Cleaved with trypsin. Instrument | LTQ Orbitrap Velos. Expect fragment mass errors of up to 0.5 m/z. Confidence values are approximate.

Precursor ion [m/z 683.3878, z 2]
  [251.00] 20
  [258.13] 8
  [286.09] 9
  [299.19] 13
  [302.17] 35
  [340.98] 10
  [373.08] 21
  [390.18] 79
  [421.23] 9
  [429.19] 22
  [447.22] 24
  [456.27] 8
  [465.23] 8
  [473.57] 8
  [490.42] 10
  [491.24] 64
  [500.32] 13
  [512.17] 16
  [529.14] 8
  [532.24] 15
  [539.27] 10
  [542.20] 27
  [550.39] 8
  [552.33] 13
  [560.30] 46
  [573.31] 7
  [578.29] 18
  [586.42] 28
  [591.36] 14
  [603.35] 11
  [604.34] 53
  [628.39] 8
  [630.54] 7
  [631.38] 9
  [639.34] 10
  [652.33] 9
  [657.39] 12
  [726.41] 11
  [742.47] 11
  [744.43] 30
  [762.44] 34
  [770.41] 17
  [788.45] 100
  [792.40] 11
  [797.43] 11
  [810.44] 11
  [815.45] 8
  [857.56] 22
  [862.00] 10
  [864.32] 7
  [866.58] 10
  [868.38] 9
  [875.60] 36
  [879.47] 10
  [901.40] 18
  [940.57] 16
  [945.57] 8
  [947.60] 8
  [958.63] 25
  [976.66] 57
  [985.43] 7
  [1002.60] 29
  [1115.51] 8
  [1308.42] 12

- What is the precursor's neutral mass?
  It comes to 1364.761 Da, via (m/z − 1.00728) × 2.

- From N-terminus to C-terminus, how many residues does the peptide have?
  It contains 12 residues.

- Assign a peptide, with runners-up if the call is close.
  SYITIIALTNEK
Reliability: 99%

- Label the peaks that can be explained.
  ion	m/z
y7	788.45
y3	390.18
y4	491.24
b9	976.66
y5	604.34
b5-H2O	560.30
b8	875.60
b7	762.44
b7-H2O	744.43
y9	1002.60
b9-H2O	958.63
b4-H2O	447.22
b8-H2O	857.56
b2	251.00
b5	578.29
y8	901.40
y7-H2O	770.41
y6-H2O	657.39
b4	465.23
y2-H2O	258.13
a5	550.39
y9-NH3	985.43

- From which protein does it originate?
  AMP-binding enzyme family protein (CGC21_23135, E9B7P0), residues 602 to 613 (shared; other genes: 3).

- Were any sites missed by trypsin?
  It has none.

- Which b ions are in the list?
  b2, b4, b5, b7, b8 and b9.

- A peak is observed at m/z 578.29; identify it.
  m/z 578.29 is due to b5, that is, the first 5 residues (SYITI), charge 1+.